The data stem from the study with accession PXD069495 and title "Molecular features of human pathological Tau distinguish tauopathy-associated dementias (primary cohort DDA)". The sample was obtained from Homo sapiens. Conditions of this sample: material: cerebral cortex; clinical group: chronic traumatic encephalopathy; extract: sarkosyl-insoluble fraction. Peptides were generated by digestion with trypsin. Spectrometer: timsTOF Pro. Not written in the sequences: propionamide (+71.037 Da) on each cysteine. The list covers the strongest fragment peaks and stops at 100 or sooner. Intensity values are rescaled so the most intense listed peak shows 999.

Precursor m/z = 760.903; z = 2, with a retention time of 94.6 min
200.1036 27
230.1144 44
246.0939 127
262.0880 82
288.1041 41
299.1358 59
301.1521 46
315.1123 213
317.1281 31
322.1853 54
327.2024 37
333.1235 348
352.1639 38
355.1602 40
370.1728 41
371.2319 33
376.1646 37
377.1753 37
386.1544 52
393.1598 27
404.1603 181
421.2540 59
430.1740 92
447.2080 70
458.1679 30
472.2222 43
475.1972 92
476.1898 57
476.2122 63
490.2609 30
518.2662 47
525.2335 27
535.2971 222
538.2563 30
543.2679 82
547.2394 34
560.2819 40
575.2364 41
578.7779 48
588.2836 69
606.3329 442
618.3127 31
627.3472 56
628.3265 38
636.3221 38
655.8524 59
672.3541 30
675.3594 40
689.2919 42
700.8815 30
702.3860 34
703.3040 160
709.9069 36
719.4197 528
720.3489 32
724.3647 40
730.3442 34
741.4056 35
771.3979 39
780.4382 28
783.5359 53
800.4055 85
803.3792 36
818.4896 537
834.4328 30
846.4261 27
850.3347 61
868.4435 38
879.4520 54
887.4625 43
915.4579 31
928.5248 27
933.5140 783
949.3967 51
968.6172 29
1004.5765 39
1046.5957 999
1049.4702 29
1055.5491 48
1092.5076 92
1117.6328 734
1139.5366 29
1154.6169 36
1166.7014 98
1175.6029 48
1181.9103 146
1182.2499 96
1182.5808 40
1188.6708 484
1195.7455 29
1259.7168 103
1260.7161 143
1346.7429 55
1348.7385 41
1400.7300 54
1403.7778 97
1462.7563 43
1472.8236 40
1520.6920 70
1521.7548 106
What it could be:
#1 CSAAALDVLANVFR - 99%
Modifications: only the fixed ones
Share of listed intensity explained: 67%
Protein match: Transportin-2 (TNPO2, O14787)
Organism: Homo sapiens
Precursor neutral mass: 1519.791 Da
Residues whose order the peaks leave open: F13-R14
Labelled peaks:
m/z 322.1853: y2
m/z 421.2540: y3
m/z 535.2971: y4
m/z 606.3329: y5
m/z 719.4197: y6
m/z 818.4896: y7
m/z 933.5140: y8
m/z 1046.5957: y9
m/z 1117.6328: y10
m/z 1188.6708: y11
m/z 1259.7168: y12
m/z 1346.7429: y13
m/z 262.0880: b2
m/z 333.1235: b3
m/z 404.1603: b4
m/z 475.1972: b5
m/z 588.2836: b6
m/z 703.3040: b7
m/z 915.4579: b9
m/z 518.2662: y4-NH3
m/z 702.3860: y6-NH3
m/z 315.1123: b3-H2O
m/z 386.1544: b4-H2O
m/z 1182.5808: b12-NH3
m/z 376.1646: a4
m/z 560.2819: a6
m/z 887.4625: a9
m/z 230.1144: internal-SAA
m/z 301.1521: internal-SAAA
m/z 327.2024: internal-AAAL
m/z 1260.7161: y12+i